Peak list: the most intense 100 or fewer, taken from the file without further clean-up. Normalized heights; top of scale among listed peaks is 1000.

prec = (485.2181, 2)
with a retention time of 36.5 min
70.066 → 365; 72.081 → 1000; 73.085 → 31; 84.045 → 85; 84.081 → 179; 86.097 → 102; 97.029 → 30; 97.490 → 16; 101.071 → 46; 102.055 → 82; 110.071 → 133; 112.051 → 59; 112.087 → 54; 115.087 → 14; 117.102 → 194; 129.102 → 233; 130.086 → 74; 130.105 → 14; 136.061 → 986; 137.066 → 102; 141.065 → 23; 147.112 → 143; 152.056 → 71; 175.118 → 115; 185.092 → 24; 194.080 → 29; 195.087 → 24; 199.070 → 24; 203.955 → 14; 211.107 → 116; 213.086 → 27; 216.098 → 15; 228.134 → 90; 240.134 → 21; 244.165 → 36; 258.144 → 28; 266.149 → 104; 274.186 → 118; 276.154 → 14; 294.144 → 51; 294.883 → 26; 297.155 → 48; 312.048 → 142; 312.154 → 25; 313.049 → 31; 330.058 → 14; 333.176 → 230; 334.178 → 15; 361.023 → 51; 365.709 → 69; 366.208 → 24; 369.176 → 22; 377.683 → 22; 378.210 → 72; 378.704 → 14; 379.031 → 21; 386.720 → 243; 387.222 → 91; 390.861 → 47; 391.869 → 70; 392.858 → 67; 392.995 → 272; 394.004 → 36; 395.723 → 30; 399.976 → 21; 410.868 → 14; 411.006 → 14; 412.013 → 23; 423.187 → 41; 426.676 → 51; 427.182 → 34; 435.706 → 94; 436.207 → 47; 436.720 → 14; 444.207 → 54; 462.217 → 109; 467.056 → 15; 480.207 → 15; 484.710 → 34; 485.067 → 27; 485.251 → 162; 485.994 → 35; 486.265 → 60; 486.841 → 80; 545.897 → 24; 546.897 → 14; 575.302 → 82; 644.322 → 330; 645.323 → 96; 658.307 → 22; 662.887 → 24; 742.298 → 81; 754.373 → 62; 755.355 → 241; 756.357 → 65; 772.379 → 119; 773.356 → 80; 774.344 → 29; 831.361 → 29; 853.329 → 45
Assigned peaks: 147.112 is y1 +K | 276.154 is y2 +E | 333.176 is y3 +G | 462.217 is y4 +E | 575.302 is y5 +L | 742.298 is y6 +S[+79.9663] | 228.134 is b2 +VQ | 129.102 is y1-H2O | 130.086 is y1-NH3 | 258.144 is y2-H2O | 444.207 is y4-H2O | 644.322 is y6-H3PO4 | 772.379 is y7-H3PO4 | 853.329 is y7-NH3 | 426.676 is y7-H2O++ | 211.107 is b2-NH3 | 297.155 is b3-H3PO4 | 72.081 is imm V | 84.045 is imm E-H2O | 84.081 is imm K-NH3 | 86.097 is imm L/I | 101.071 is imm Q | 102.055 is imm E | 73.085 is imm V isotope | 130.105 is y1-H2O isotope | 334.178 is y3 isotope | 427.182 is y7-H2O++ isotope | 645.323 is y6-H3PO4 isotope
Candidates: {"VQS[+79.9663]LEGEK": "near certain"}
Formula: C37H65N10O18P
Calculated monoisotopic mass: 968.4216 Da
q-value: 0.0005
Measured neutral mass: 968.422 Da
Order not shown by the fragments: V1-Q2

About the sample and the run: Organisms in this study: Macaca mulatta and Rattus norvegicus. Proteins were digested with trypsin. Instrument of acquisition: Q Exactive.